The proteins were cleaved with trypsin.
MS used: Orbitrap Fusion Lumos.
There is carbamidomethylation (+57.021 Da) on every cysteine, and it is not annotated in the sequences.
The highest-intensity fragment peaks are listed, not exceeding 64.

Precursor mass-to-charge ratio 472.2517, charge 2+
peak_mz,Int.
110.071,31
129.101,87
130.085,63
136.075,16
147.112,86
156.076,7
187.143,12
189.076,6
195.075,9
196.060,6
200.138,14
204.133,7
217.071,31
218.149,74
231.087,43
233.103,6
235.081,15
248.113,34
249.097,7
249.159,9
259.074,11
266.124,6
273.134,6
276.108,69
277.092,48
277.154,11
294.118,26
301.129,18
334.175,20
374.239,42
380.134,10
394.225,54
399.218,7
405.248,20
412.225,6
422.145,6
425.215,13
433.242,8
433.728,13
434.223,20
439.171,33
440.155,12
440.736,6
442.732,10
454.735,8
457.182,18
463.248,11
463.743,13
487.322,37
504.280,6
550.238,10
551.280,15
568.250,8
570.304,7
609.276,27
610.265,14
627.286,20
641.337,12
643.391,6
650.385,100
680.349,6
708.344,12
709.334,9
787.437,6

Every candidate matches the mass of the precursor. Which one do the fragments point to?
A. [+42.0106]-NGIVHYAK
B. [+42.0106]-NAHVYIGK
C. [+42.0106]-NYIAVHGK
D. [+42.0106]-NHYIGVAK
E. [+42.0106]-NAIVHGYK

D, which is [+42.0106]-NHYIGVAK.

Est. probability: 0.90
Fragment annotation:
650.385: y6+
129.101: y1-H2O+
147.112: y1+
218.149: y2+
276.108: b2-H2O+
130.085: y1-NH3+
394.225: y7++
277.092: b2-NH3+
374.239: y4+
487.322: y5+
439.171: b3-H2O+
110.071: immonium H
609.276: b5-H2O+
294.118: b2+
627.286: b5+
334.175: int. YIG
457.182: b3+
301.129: int. HY
136.075: immonium Y
200.138: y2-H2O+
610.265: b5-NH3+
463.743: precursor-NH3++
708.344: b6-H2O+
440.155: b3-NH3+
463.248: precursor-H2O++
277.154: int. YI
709.334: b6-NH3+
249.159: int. YI-CO
433.242: int. YIGV
266.124: a2+
787.437: y7+
273.134: int. HY-CO